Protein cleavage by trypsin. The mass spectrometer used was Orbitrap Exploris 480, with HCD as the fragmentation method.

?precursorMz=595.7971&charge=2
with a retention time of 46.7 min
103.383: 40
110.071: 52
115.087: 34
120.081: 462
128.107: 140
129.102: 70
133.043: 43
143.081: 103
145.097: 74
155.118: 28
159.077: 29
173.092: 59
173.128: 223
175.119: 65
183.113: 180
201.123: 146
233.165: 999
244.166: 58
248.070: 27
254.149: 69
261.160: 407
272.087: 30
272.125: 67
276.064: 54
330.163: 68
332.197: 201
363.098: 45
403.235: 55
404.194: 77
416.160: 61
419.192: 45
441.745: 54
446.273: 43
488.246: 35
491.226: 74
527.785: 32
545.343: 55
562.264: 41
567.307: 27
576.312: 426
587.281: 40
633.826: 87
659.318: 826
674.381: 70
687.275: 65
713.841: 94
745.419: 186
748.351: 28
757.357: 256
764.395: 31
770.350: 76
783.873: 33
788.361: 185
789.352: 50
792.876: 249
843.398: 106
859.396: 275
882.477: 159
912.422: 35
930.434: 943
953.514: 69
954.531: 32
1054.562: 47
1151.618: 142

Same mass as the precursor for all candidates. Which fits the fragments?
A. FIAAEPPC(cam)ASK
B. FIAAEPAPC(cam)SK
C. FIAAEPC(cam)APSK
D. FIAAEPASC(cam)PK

Option: D; peptide: FIAAEPASC(cam)PK.

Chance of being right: 99%
Fragment matches: y2 (244.166) | y3 (404.194) | y4 (491.226) | y5 (562.264) | y6 (659.318) | y6++ (330.163) | y7 (788.361) | y8 (859.396) | y9 (930.434) | b2 (261.160) | b3 (332.197) | b4 (403.235) | y1-H2O (129.102) | y7-H2O (770.350) | y9-H2O (912.422) | a2 (233.165) | p-NH3++ (587.281) | internal-AA-CO (115.087) | internal-AA (143.081) | internal-AS (159.077) | internal-SC(cam) (248.070) | internal-AAE (272.125) | internal-PASC(cam) (416.160) | imm(F) (120.081) | imm(C(cam)) (133.043)
Likely also present: VTASC(cam)DPTAHAEVSAIR [z=3] - y1 (175.119) | b2 (201.123) | y4 (446.273) | y5 (545.343) | y6 (674.381) | y7 (745.419) | y8 (882.477) | y9 (953.514) | y10 (1054.562) | y11 (1151.618)